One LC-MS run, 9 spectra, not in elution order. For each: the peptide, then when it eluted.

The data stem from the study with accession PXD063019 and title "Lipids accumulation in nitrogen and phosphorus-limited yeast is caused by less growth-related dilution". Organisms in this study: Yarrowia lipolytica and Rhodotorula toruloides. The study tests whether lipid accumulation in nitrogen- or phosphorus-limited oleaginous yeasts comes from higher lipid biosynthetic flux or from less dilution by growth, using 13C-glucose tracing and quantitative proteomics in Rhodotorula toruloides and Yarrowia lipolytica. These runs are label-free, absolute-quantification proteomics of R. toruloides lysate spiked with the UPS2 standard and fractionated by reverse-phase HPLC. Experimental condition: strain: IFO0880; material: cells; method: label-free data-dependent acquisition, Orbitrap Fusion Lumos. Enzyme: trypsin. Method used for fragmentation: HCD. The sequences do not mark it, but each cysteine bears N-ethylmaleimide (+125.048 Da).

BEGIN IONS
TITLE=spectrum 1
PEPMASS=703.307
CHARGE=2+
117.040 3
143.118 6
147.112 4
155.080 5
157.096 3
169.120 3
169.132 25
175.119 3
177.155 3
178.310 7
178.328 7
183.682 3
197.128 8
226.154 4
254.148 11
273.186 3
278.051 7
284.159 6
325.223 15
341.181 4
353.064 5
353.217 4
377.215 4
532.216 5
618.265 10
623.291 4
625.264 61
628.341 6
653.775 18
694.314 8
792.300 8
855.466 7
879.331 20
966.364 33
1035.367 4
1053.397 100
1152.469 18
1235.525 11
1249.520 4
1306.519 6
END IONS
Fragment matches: y1 +R 175.119; y3 +EC 532.216; y5 +ME 792.300; y6 +S 879.331; y7 +S 966.364; y8 +S 1053.397; y9 +V 1152.469; y10 +P 1249.520; y10^2+ 625.264; y11 +G 1306.519; y11^2+ 653.775; b2 +VG 157.096; b3 +P 254.148; b4 +V 353.217; a3 226.154; a4 325.223; int(GP) 155.080; int(PV-CO) 169.132; int(PV) 197.128; int(PVS) 284.159; int(GPVS) 341.181
What it could be:
#1 VGPVSSSMEECR, 0.99
Retention time: 44.0 min

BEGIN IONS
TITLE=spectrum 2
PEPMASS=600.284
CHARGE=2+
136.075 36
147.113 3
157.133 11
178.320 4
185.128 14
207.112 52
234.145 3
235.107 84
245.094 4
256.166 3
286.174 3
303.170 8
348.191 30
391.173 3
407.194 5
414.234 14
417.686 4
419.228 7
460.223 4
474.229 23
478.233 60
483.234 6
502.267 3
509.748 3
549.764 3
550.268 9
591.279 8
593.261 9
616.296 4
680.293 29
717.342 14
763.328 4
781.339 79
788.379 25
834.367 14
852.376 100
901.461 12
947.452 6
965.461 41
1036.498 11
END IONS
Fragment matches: y1 +K 147.113; y2 +S 234.145; y4 +PM(ox) 478.233; y5 +D 593.261; y6 +S 680.293; y7 +T 781.339; y7^2+ 391.173; y8 +A 852.376; y9 +I 965.461; y9^2+ 483.234; y10 +A 1036.498; b2 +YA 235.107; b3 +I 348.191; b4 +A 419.228; y4-CH4SO 414.234; y4-H2O 460.223; y6-CH4SO 616.296; y7-CH4SO 717.342; y7-H2O 763.328; y8-CH4SO 788.379; y8-H2O 834.367; y8-H2O^2+ 417.686; y9-CH4SO 901.461; y9-H2O 947.452; y9-H2O^2+ 474.229; y10-H2O^2+ 509.748; b5-H2O 502.267; a2 207.112; prec-H2O^2+ 591.279; int(AI-CO) 157.133; int(AI) 185.128; int(PM(ox)) 245.094; int(AIA) 256.166; int(IAT) 286.174; imm. Y 136.075
What it could be:
#1 YAIATSDPM(ox)SK, 0.99
Retention time: 28.7 min

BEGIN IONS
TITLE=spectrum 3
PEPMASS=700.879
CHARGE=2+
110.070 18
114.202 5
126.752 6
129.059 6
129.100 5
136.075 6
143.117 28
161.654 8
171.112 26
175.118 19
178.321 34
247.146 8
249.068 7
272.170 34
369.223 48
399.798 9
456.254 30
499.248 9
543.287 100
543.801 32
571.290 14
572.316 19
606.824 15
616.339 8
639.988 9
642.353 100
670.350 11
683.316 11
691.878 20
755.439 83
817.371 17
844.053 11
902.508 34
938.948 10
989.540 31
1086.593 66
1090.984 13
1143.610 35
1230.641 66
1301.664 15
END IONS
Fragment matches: y1 +R 175.118; y2 +P 272.170; y3 +P 369.223; y4 +S 456.254; y5 +S 543.287; y6 +V 642.353; y7 +L 755.439; y8 +F 902.508; y9 +S 989.540; y10 +P 1086.593; y10^2+ 543.801; y11 +G 1143.610; y11^2+ 572.316; y12 +S 1230.641; y13 +A 1301.664; b2 +VA 171.112; b6 499.248; y12-H2O^2+ 606.824; a2 143.117; prec-H2O^2+ 691.878
What it could be:
#1 VASGPSFLVSSPPR, 0.99
Retention time: 56.2 min

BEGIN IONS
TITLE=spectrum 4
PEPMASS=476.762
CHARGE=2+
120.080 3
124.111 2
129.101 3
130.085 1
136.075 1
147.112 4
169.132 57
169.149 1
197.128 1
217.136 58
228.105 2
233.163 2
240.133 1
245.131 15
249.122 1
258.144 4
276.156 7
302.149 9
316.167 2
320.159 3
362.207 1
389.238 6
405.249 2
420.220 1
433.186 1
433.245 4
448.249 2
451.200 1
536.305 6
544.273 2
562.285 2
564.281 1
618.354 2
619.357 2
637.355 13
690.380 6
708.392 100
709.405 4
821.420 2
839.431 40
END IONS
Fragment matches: y1 +K 147.112; y2 +E 276.156; y3 +I 389.238; y4 +F 536.305; y5 +T 637.355; y6 +A 708.392; y7 +M 839.431; y7^2+ 420.220; b2 +LM 245.131; b3 +A 316.167; b5 +TF 564.281; y1-H2O 129.101; y1-NH3 130.085; y2-H2O 258.144; y6-H2O 690.380; y7-H2O 821.420; a2 217.136; int(TF) 249.122; int(ATF-H2O) 302.149; int(ATF) 320.159; int(TFI) 362.207; int(ATFI) 433.245; int(MATF) 451.200; imm. F 120.080
What it could be:
#1 LMATFIEK, 0.99
Retention time: 52.3 min

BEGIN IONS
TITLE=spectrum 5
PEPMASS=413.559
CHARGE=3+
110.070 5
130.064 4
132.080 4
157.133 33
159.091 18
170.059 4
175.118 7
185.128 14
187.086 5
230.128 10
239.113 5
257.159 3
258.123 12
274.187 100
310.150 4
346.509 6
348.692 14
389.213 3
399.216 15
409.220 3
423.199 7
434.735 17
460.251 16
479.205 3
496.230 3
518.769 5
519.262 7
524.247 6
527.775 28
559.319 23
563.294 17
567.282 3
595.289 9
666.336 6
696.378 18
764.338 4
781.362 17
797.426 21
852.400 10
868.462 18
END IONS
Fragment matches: y1 +R 175.118; y2 +V 274.187; y3 +D 389.213; y4 +A 460.251; y5 +V 559.319; y6 +H 696.378; y6^2+ 348.692; y7 +T 797.426; y7^2+ 399.216; y8 +A 868.462; y8^2+ 434.735; y9^2+ +W 527.775; y10^2+ +A 563.294; b2 +LA 185.128; y2-NH3 257.159; y9-H2O^2+ 518.769; y9-NH3^2+ 519.262; a2 157.133; int(AW-CO) 230.128; int(TH) 239.113; int(AW) 258.123; int(ATH) 310.150; int(ATHV) 409.220; int(HVAD) 423.199; int(WATH) 496.230; imm. H 110.070; imm. W 159.091
What it could be:
#1 LAWATHVADVR, 0.99
Retention time: 46.4 min

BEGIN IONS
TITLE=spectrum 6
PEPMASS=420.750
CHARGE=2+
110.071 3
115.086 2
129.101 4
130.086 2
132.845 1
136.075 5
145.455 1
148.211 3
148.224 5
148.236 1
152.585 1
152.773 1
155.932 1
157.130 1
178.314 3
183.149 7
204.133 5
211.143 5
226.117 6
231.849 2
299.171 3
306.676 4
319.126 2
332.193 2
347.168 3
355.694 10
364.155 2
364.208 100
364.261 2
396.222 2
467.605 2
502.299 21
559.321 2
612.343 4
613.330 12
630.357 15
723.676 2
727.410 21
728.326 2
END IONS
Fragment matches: y2 +GK 204.133; y3 +Q 332.193; y5 +GL 502.299; y6 +Q 630.357; y7 +P 727.410; y7^2+ 364.208; b2 +LP 211.143; b4 +QG 396.222; y1-H2O 129.101; y1-NH3 130.086; y6-NH3 613.330; y7-NH3^2+ 355.694; a2 183.149; int(PQ) 226.117; int(QGL) 299.171
What it could be:
#1 LPQGLQGK, 0.99
Retention time: 26.8 min

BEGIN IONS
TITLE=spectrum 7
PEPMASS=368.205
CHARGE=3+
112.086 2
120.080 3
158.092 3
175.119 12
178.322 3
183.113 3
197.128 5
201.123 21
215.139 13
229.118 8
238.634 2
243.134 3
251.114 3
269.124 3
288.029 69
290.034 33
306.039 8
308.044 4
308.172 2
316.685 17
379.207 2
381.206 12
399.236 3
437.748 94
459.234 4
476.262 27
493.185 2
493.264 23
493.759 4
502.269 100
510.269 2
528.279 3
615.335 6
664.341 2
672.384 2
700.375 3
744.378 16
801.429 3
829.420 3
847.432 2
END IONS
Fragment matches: y1 +R 175.119; y3 +GF 379.207; y4 +P 476.262; y4^2+ 238.634; y5^2+ +R 316.685; y6^2+ +E 381.206; y7^2+ +I 437.748; y8^2+ +E 502.269; b2 +VE 229.118; y1-NH3 158.092; y4-NH3 459.234; y5-NH3 615.335; y5-NH3^2+ 308.172; y6-NH3 744.378; y8-H2O^2+ 493.264; y8-NH3^2+ 493.759; a2 201.123; int(EI-CO) 215.139; int(EI) 243.134; int(IER) 399.236; int(EIER) 528.279; imm. R-NH3 112.086; imm. F 120.080
What it could be:
#1 VEIERPGFR, 0.99
Retention time: 35.5 min

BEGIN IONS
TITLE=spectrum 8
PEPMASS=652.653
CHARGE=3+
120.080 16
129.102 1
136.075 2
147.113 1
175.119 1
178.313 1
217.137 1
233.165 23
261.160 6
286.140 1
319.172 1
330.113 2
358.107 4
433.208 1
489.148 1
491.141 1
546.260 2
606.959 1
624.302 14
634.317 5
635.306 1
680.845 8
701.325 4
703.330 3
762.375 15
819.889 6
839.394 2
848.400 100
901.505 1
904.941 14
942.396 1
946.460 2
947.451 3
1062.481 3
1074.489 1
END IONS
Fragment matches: y1 +R 175.119; y3 +GS 319.172; y6 +SVE 634.317; y10^2+ 546.260; y12^2+ +GV 624.302; y13^2+ +L 680.845; y14^2+ +Y 762.375; y15^2+ +D 819.889; y16^2+ +G 848.400; y17^2+ +L 904.941; b2 +FL 261.160; b4 +GD 433.208; y10-NH3 1074.489; b16-NH3^2+ 839.394; a2 233.165; int(LGD) 286.140; imm. F 120.080; imm. Y 136.075
What it could be:
#1 FLGDYLGVGERDSVEGSR, 0.99
Retention time: 61.4 min

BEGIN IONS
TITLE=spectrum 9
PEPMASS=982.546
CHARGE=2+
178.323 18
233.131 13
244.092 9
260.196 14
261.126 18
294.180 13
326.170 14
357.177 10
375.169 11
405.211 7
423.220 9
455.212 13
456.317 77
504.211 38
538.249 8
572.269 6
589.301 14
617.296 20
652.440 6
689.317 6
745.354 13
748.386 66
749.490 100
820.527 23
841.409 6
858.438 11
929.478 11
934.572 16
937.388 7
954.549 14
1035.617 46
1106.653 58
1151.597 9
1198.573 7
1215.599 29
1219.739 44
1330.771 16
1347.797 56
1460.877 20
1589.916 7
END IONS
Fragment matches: y2 +LK 260.196; y4 +PV 456.317; y6 +PV 652.440; y7 +P 749.490; y8 +A 820.527; y9 +N 934.572; y10 +T 1035.617; y11 +A 1106.653; y12 +L 1219.739; y13 +Q 1347.797; y14 +I 1460.877; y15 +E 1589.916; b2 +M(ox)L 261.126; b3 +N 375.169; b4 +E 504.211; b5 +I 617.296; b6 +Q 745.354; b7 +L 858.438; b8 +A 929.478; b11 +TNA 1215.599; y13-NH3 1330.771; b7-NH3 841.409; b11-CH4SO 1151.597; b11-NH3 1198.573; a2 233.131; a5 589.301; int(NE) 244.092; int(PPV) 294.180; int(LNE) 357.177
What it could be:
#1 M(ox)LNEIQLATNAPPVPVLK, 0.99
Retention time: 78.0 min